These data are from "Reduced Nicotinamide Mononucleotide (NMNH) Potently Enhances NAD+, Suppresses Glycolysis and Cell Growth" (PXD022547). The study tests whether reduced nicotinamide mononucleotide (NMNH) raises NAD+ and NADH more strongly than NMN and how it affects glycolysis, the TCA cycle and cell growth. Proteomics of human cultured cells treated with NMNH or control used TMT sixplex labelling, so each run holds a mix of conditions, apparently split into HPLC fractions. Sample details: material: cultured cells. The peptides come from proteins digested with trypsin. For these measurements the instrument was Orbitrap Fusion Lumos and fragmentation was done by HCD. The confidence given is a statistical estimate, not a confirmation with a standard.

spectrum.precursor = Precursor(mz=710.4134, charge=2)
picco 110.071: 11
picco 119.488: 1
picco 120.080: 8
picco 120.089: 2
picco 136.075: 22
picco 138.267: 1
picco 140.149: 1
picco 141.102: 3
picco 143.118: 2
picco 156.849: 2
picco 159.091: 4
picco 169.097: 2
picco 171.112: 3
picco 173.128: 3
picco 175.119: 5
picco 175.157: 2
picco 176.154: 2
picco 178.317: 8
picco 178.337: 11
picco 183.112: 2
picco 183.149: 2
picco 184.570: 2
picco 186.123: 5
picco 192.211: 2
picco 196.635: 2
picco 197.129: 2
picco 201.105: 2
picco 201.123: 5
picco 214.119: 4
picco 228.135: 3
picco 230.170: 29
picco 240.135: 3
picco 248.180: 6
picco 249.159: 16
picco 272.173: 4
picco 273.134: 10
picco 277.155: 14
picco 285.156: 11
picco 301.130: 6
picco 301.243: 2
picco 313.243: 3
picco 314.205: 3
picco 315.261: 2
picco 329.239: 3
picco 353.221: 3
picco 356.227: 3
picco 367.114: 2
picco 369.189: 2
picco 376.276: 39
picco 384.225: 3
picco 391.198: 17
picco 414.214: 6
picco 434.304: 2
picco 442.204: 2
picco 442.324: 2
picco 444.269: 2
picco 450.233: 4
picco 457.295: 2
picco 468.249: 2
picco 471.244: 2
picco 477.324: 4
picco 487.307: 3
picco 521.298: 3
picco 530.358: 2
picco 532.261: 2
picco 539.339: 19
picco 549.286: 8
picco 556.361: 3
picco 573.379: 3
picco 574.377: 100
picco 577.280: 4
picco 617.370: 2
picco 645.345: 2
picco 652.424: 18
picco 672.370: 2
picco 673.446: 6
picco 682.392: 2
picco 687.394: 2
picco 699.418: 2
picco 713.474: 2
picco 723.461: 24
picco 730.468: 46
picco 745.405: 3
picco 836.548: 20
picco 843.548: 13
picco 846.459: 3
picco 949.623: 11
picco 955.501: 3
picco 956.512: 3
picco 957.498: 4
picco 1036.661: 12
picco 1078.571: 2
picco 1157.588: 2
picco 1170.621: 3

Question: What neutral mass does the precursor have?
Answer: The m/z less the proton mass (1.00728), all multiplied by 2, is 1418.812 Da.

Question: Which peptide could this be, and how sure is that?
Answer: YLNWIGVPTK(tmt)
Conf.: confident

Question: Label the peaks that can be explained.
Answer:
- imm Y, 136.075
- int. IG-CO, 143.118
- imm W, 159.091
- int. IG, 171.112
- int. VP, 197.129
- int. LN, 228.135
- intact tag, 230.170
- a2, 249.159
- int. NW-CO, 273.134
- b2, 277.155
- int. NW, 301.130
- y1, 376.276
- b3, 391.198
- int. LNW, 414.214
- y2, 477.324
- a4, 549.286
- y3-H2O, 556.361
- y3, 574.377
- b4, 577.280
- y4, 673.446
- y5, 730.468
- y6, 843.548
- b7, 846.459

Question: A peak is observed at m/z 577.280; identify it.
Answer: What appears at m/z 577.280 is b4, namely the first 4 residues (YLNW), charge 1+.